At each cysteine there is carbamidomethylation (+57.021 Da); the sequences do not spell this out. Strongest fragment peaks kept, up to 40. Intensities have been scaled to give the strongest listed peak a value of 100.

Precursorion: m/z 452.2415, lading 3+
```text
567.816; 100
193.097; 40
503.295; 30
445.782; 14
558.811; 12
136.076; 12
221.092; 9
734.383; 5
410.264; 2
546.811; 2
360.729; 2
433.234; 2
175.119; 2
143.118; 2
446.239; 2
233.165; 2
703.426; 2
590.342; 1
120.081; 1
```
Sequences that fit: {"GYEDAVLYLRR": "99%"}
Formula: C61H95N17O18; Precursor error: -1.1 ppm; Explained intensity: 95%
What each peak is: Imm-Y = 136.076, y1 = 175.119, a2 = 193.097, b2 = 221.092, y5(2+) = 360.729, y6(2+) = 410.264, y10(3+) = 433.234, y7(2+) = 445.782, parent-H2O(3+) = 446.239, y8(2+) = 503.295, y9-H2O(2+) = 558.811, y9(2+) = 567.816, y4-NH3 = 590.342, y5-NH3 = 703.426

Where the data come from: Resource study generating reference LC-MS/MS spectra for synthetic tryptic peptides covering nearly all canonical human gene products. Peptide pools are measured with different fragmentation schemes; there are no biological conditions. The sample: run type: standard. Fragmented by HCD. These are synthetic peptides, not a digest.